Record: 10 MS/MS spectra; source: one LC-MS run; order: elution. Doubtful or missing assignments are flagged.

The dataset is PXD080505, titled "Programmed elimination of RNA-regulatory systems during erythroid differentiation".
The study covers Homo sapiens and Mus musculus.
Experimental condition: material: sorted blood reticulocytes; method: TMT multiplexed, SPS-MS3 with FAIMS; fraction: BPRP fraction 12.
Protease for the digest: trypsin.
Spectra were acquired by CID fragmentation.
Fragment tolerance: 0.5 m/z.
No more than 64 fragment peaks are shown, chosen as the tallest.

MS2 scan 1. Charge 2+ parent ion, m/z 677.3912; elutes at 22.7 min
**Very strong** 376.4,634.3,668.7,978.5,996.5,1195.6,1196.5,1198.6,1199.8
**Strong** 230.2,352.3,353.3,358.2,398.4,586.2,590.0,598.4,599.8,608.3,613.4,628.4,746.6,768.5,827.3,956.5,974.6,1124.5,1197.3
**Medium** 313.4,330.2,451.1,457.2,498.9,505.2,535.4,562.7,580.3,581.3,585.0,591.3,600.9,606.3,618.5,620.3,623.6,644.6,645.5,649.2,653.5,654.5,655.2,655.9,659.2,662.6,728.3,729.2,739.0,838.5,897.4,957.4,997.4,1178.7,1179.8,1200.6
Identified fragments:
376.4	y1 +K[+229.1629]
505.2	y2 +E
618.5	y3 +L
746.6	y4 +Q
897.4	y5 +E[+21.9819]
996.5	y6 +V
498.9	y6 2+
358.2	b1 +[+229.1629]-Q
457.2	b2 +V
608.3	b3 +E[+21.9819]
978.5	b6 +QLE
591.3	b3-NH3
330.2	a1
580.3	a3
668.7	precursor-H2O 2+
997.4	y6 13C
Proposed peptide: [+229.1629]-QVEQLEK[+229.1629] + a sodium ion in place of a proton (+21.982 Da) (site open) [90%]

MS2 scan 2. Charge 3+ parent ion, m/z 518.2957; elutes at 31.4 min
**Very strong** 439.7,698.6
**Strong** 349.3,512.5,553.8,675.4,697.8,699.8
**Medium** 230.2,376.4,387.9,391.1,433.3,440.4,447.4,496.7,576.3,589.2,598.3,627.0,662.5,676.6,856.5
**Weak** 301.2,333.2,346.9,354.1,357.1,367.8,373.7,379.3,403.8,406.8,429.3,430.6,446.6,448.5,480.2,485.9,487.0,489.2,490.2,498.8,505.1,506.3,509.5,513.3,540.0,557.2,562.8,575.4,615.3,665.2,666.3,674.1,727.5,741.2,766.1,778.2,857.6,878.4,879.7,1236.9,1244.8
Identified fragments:
376.4	y1 +K[+229.1629]
447.4	y2 +A
576.3	y3 +E
675.4	y4 +V
406.8	y5 2+ +D[+21.9819]
498.8	y7 2+ +LA
562.8	y8 2+ +Q
627.0	y9 2+ +Q
301.2	b1 +[+229.1629]-A
557.2	b3 +QQ
878.4	b6 +LAD[+21.9819]
439.7	b6 2+
489.2	b7 2+ +V
480.2	b7-H2O 2+
553.8	b8 2+ or y8-H2O 2+
512.5	precursor-H2O 3+
448.5	y2 13C
676.6	y4 13C
Proposed peptide: [+229.1629]-AQQLADVEAK[+229.1629] + a sodium ion in place of a proton (+21.982 Da) (site open) [90%]

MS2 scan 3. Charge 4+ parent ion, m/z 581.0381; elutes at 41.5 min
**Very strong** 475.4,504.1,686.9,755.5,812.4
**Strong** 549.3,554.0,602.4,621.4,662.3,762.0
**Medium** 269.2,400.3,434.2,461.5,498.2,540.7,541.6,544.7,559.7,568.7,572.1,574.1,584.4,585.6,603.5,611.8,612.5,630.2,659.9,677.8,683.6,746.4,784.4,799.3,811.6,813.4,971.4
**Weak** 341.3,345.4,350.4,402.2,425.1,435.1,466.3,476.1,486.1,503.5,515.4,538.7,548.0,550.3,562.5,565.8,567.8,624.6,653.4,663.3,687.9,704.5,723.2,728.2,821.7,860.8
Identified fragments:
434.2	y3 +C[+57.0215]VR
549.3	y4 +D
662.3	y5 +L
799.3	y6 +H
400.3	y6 2+
971.4	y8 +GD
621.4	y11 2+ +AAQ
686.9	y12 2+ +M
755.5	y13 2+ +H
504.1	y13 3+
811.6	y14 2+ +I
574.1	y15 3+ +P
402.2	b2 +[+229.1629]-N[+0.9840]G
515.4	b3 +L
602.4	b4 +S
812.4	b6 +PI
475.4	b7 2+ +H
540.7	b8 2+ +M
611.8	b10 2+ +AA
704.5	b12 2+ +QG
762.0	b13 2+ +D
554.0	b14 3+ +H
630.2	b16 3+ +LD
746.4	y13-H2O 2+
584.4	b4-H2O
784.4	a6
435.1	y3 13C
603.5	b4 13C
663.3	y5 13C
813.4	b6 13C
Proposed peptide: [+229.1629]-N[+0.9840]GLSPIHMAAQGDHLDC[+57.0215]VR [98%]

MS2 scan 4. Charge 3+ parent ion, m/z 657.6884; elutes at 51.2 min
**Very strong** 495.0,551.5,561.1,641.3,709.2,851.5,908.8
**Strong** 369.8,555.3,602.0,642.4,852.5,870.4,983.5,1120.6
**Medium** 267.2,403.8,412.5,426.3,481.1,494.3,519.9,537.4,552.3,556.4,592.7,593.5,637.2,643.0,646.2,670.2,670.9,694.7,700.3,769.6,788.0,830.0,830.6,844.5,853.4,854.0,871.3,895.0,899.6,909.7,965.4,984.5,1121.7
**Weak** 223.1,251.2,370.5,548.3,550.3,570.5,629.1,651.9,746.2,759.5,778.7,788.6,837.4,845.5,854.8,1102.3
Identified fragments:
555.3	y5
870.4	y8 +TVD
983.5	y9 +L
1120.6	y10 +H
561.1	y10 2+
641.3	b4
369.8	b5 2+ +P
851.5	b6 +I
495.0	b7 2+ +H
551.5	b8 2+ +L
602.0	b9 2+ +T
709.2	b11 2+ +VD
759.5	b12 2+ +T
788.0	b13 2+ +G
844.5	b14 2+ +L
908.8	b15 2+ +Q
537.4	y5-H2O
899.6	b15-H2O 2+
700.3	b11-H2O 2+ or b11-NH3 2+
556.4	y5 13C
852.5	b6 13C
871.3	y8 13C
984.5	y9 13C
1121.7	y10 13C
Proposed peptide: [+229.1629]-EAPNPIHLTVDTGLQH [99%]

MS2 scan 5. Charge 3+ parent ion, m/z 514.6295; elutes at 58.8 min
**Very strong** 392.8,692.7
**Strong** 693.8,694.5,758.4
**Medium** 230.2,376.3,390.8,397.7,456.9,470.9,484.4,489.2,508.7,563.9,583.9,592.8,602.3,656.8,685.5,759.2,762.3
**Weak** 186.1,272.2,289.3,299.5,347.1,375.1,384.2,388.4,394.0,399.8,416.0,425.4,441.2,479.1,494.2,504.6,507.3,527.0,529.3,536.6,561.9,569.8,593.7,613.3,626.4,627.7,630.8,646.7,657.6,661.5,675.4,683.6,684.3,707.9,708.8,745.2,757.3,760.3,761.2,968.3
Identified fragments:
376.3	y1 +K[+229.1629]
489.2	y2 +L
602.3	y3 +L
762.3	y4 +C[+57.0215]
507.3	y7 2+ +GGD[+21.9819]
563.9	y8 2+ +L
613.3	y9 2+ +V
416.0	b2 +[+229.1629]-SV
529.3	b3 +L
390.8	b6 2+ +GGD[+21.9819]
470.9	b7 2+ +C[+57.0215]
583.9	b9 2+ +LL
508.7	precursor-H2O 3+
Proposed peptide: [+229.1629]-SVLGGDC[+57.0215]LLK[+229.1629] with a sodium ion in place of a proton (+21.982 Da); the site is not settled [40%]

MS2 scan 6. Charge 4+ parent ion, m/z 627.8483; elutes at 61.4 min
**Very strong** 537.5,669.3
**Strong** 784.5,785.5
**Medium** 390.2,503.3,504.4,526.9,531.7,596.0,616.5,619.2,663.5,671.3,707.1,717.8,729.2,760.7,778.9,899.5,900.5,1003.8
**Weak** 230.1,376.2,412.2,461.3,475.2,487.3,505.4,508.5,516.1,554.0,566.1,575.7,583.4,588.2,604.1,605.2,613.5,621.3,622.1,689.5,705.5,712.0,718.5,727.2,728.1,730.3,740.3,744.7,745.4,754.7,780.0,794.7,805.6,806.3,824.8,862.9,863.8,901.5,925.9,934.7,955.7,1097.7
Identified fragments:
376.2	y1 +K[+229.1629]
504.4	y2 +Q
526.9	y7 2+
705.5	y8 2+ +K[+229.1629]
805.6	y10 2+ +SL
537.5	y10 3+
862.9	y11 2+ +D
669.3	y14 3+ +PAL
390.2	b1 +[+229.1629]-C[+57.0215]
503.3	b2 +I
671.3	b4 +PA
784.5	b5 +L
899.5	b6 +D
487.3	y2-NH3
475.2	a2
505.4	y2 13C
900.5	b6 13C
Proposed peptide: [+229.1629]-C[+57.0215]IPALDSLK[+229.1629]PANEDQK[+229.1629] plus a sodium ion in place of a proton (+21.982 Da), site not determined [90%]

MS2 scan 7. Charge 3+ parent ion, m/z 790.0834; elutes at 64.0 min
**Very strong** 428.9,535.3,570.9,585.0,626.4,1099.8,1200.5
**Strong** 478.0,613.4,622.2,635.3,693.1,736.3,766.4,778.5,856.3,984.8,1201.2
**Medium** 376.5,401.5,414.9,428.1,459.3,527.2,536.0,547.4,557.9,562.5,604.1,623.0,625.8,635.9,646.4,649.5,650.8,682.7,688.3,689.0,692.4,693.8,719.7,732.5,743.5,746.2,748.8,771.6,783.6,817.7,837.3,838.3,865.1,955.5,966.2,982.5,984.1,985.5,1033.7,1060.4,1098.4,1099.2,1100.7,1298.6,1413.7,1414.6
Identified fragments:
562.5	y2 +WK[+229.1629]
649.5	y3 +S
736.3	y4 +S
837.3	y5 +T
984.8	y6 +F
1099.8	y7 +N[+0.9840]
1200.5	y8 +T
1413.7	y10 +NV
984.1	y15 2+
459.3	b3 +[+229.1629]-TAG
622.2	b4 +Y
856.3	b6 +PH
428.9	b6 2+
535.3	b8 2+ +VN
585.0	b9 2+ +V
635.3	b10 2+ +T
693.1	b11 2+ +N[+0.9840]
766.4	b12 2+ +F
865.1	y13-H2O 2+
604.1	b4-H2O
626.4	b10-H2O 2+
955.5	b7 or y14 2+
1100.7	y7 13C
Proposed peptide: [+229.1629]-TAGYPHVNVTN[+0.9840]FTSSWK[+229.1629] [90%]

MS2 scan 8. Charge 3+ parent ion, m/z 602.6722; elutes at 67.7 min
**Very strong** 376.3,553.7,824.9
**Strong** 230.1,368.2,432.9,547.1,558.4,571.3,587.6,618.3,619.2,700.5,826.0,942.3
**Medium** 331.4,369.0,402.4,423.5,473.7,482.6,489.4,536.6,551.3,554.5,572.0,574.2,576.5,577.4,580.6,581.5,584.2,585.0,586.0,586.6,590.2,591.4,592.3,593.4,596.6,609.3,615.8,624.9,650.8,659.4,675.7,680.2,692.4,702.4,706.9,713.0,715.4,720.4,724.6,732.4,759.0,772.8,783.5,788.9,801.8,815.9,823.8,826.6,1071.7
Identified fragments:
376.3	y1 +K[+229.1629]
489.4	y2 +I
576.5	y3 +S
432.9	y5 2+ +E[+21.9819]H
553.7	y7 2+ +IE
618.3	y8 2+ +E
732.4	y10 2+ +LD
571.3	b3 +[+229.1629]-ILD
700.5	b4 +E
615.8	b8 2+
659.4	b9 2+ +S
558.4	y3-H2O
706.9	b10-H2O 2+
Proposed peptide: [+229.1629]-ILDEIEEHSIK[+229.1629] + a sodium ion in place of a proton (+21.982 Da) (site open) [90%]

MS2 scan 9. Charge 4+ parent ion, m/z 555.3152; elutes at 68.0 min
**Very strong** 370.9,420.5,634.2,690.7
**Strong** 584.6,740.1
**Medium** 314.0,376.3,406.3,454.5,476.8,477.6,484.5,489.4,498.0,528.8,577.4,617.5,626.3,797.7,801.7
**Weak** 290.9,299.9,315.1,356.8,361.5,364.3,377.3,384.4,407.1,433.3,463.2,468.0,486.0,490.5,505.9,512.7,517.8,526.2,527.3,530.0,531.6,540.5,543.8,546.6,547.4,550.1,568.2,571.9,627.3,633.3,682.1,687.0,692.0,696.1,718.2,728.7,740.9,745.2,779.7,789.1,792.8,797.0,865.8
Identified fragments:
376.3	y1 +K[+229.1629]
489.4	y2 +L
617.5	y3 +Q
584.6	y8 2+
634.2	y9 2+ +V
690.7	y10 2+ +L
740.1	y11 2+ +V
797.0	y12 2+ +N
626.3	b3 +[+229.1629]-MQH
314.0	b3 2+
370.9	b4 2+ +N
420.5	b5 2+ +V
476.8	b6 2+ +L
687.0	b10 2+
377.3	y1 13C
490.5	y2 13C
627.3	b3 13C
Proposed peptide: [+229.1629]-MQHNVLVAEVTQQLK[+229.1629] and a sodium ion in place of a proton (+21.982 Da), position not fixed by the fragments [90%]

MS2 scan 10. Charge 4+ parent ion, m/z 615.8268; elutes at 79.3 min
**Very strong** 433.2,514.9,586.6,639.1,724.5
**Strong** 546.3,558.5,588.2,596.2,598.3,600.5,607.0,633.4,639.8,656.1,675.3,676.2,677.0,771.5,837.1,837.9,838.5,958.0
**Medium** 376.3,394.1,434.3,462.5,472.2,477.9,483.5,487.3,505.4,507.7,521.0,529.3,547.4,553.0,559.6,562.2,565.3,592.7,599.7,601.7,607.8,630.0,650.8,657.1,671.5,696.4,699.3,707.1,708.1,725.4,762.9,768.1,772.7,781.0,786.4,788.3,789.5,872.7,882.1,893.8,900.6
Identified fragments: none made
Proposed peptide: unidentified